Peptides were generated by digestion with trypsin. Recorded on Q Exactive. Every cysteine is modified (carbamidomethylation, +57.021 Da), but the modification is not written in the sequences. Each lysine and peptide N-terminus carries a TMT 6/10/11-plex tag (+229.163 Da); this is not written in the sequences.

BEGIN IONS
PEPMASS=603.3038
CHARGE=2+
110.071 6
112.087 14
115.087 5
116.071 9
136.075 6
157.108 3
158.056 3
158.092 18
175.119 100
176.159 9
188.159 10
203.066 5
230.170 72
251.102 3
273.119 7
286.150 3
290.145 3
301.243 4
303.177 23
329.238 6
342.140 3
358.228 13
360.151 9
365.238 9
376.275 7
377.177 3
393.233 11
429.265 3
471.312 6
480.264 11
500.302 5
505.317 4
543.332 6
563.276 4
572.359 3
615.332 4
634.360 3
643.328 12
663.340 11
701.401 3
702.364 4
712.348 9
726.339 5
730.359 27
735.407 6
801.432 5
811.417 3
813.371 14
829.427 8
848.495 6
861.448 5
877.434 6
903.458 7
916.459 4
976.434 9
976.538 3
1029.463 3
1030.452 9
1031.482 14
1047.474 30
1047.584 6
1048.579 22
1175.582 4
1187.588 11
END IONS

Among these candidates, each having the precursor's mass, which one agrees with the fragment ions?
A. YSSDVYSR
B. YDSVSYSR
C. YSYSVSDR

The answer is C.

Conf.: confident
Labelled peaks:
imm. R-NH3	112.087
imm. Y	136.075
y1-H2O	157.108
y1-NH3	158.092
y1	175.119
int(SD)	203.066
tag ion	230.170
int(SY)	251.102
y2-NH3	273.119
y2	290.145
y3-NH3	360.151
a1	365.238
y3	377.177
b1	393.233
b2	480.264
y5	563.276
a3	615.332
b3	643.328
a4	702.364
b4-H2O	712.348
y6	726.339
b4	730.359
a5	801.432
b5-H2O	811.417
y7	813.371
b5	829.427
b6	916.459
b7	1031.482